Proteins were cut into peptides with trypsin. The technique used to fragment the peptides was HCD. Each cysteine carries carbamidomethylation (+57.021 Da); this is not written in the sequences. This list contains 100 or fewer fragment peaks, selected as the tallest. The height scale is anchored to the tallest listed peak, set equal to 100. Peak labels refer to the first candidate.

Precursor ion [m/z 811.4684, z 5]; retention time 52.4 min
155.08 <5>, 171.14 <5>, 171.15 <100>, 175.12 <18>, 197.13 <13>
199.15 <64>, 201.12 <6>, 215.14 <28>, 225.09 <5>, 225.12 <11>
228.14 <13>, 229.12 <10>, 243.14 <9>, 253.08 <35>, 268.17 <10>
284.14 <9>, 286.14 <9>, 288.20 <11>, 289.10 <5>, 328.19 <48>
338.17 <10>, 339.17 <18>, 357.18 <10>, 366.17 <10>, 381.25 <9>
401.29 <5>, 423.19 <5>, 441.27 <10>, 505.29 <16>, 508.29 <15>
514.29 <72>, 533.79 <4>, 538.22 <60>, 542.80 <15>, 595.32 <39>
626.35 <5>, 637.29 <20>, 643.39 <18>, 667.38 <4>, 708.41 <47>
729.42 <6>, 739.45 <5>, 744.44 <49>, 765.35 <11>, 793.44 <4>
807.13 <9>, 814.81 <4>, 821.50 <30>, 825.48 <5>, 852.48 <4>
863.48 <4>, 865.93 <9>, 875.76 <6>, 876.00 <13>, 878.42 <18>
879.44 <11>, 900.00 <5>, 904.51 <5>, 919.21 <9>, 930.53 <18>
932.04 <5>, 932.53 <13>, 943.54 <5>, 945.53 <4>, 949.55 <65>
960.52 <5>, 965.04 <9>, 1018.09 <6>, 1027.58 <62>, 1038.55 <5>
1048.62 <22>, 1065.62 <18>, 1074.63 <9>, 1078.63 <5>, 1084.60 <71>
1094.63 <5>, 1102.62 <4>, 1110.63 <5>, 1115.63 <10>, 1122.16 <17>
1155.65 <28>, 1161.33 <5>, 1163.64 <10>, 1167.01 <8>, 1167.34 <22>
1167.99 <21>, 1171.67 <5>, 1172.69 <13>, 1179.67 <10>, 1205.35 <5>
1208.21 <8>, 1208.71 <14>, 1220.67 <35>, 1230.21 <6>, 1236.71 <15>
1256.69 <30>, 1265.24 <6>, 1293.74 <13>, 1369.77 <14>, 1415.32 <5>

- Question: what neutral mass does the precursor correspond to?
  With 1.00728 as the proton mass, (m/z − 1.00728) × 5 = 4052.306 Da.

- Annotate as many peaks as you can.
  175.12 is y1 +R | 288.20 is y2 +L | 401.29 is y3 +L | 643.39 is y5 +NQ | 744.44 is y6 +T | 930.53 is y7 +W | 1027.58 is y8 +P | 514.29 is y8^2 | 1084.60 is y9 +G | 542.80 is y9^2 | 1155.65 is y10 +A | 1256.69 is y11 +T | 1369.77 is y12 +I | 1167.01 is y32^3 | 199.15 is b2 +VV | 328.19 is b3 +E | 441.27 is b4 +I | 729.42 is b20^3 | 1236.71 is b23^2 +AKS | 1293.74 is b36^3 | 505.29 is y8-18^2 | 533.79 is y9-18^2 | 171.15 is a2 | 155.08 is int PG | 197.13 is int IT-18 | 201.12 is int VT | 215.14 is int IT | 225.12 is int EI-18 | 228.14 is int IN | 229.12 is int VE | 243.14 is int EI | 268.17 is int PGL | 284.14 is int PW | 339.17 is int EIN-18 | 357.18 is int EIN | 381.25 is int PGLL | 1167.34 is y32^3 13C

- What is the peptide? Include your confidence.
  * VVEINPGLLVTVKTTSRSYQAKSLVITAGPWTNQLLR (high, 99%)

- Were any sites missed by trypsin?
  Count: 3. Location: after K13, R17 and K22.

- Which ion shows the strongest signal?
  The peak at m/z 171.15 is assigned to a2, which represents the first 2 residues (VV), charge 1+, minus CO.

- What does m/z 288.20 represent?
  The signal at m/z 288.20 is annotated y2: the last 2 residues (LR), charge 1+.

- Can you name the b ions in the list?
  b2, b3, b4, b20, b23 and b36.